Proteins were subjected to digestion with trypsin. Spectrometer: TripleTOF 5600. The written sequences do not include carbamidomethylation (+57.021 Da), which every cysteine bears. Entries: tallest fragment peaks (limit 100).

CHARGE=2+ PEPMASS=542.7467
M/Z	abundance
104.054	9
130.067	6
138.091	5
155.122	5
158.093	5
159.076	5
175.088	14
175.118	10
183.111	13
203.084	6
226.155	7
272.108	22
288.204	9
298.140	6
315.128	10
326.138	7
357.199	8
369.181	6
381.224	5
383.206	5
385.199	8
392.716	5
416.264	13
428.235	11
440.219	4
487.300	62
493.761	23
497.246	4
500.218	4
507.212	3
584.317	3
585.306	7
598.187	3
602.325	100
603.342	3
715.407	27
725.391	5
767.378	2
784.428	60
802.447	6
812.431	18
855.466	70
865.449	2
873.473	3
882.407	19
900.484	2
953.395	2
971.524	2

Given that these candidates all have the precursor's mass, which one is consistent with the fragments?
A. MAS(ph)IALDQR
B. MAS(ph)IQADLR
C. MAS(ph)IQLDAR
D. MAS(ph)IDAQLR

MAS(ph)IDAQLR, candidate D. Matching the b and y ions to the spectrum gives 5 for A, 6 for B, 5 for C and 9 for D.

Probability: 0.99
Annotation: 175.118 y1 +R, 288.204 y2 +L, 416.264 y3 +Q, 487.300 y4 +A, 602.325 y5 +D, 715.407 y6 +I, 882.407 y7 +S(ph), 203.084 b2 +MA, 598.187 b5 +S(ph)ID, 158.093 y1-NH3, 584.317 y5-H2O, 585.306 y5-NH3, 784.428 y7-H3PO4, 392.716 y7-H3PO4++, 855.466 y8-H3PO4, 428.235 y8-H3PO4++, 272.108 b3-H3PO4, 500.218 b5-H3PO4, 175.088 a2, 493.761 precursor-H3PO4++, 315.128 internal-DAQ, 104.054 imm. M